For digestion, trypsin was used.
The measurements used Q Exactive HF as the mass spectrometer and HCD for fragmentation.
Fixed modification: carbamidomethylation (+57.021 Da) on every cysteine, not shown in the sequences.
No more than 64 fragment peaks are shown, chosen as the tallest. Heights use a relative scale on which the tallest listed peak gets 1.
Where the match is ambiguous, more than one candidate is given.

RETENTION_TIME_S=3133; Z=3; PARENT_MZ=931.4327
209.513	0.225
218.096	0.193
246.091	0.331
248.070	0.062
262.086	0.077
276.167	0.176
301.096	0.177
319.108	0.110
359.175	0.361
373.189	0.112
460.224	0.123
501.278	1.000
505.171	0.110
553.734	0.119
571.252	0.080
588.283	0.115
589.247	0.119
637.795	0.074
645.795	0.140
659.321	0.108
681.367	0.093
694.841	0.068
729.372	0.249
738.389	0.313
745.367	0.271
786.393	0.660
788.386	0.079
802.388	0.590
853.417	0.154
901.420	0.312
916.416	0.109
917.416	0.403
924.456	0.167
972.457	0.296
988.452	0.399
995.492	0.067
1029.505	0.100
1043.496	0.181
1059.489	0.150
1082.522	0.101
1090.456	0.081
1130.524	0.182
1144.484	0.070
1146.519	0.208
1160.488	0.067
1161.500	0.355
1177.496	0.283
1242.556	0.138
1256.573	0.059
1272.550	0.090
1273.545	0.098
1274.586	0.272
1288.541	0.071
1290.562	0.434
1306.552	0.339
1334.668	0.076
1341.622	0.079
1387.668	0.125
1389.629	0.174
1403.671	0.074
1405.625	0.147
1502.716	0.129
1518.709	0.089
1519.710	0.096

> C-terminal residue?
That is arginine (R).

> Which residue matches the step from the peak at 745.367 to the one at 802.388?
Observed 57.021, residue mass 57.021, matched to glycine (G).

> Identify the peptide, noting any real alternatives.
NMITGAAQMDGAILVCSAADGPM(ox)PQTR 0.95

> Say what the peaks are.
218.096 → a2+
246.091 → b2+
248.070 → int. CS
276.167 → y2+
301.096 → int. CSA-H2O
319.108 → int. CSA
359.175 → b3+
373.189 → y6++
460.224 → b4+
501.278 → y4+
571.252 → b6-NH3+
588.283 → b6+
659.321 → b7+
681.367 → y6-CH4SO+
738.389 → y7-CH4SO+
745.367 → y6+
802.388 → y7+
853.417 → y8-CH4SO+
917.416 → y8+
924.456 → y9-CH4SO+
988.452 → y9+
995.492 → y10-CH4SO+
1059.489 → y10+
1082.522 → y11-CH4SO+
1090.456 → b11+
1144.484 → b12-NH3+
1146.519 → y11+
1161.500 → b12+
1242.556 → y12-CH4SO+
1256.573 → b13-H2O+
1274.586 → b13+
1288.541 → y12-H2O+
1306.552 → y12+
1341.622 → y13-CH4SO+
1387.668 → b14+
1405.625 → y13+
1518.709 → y14+
1519.710 → y14+ M+1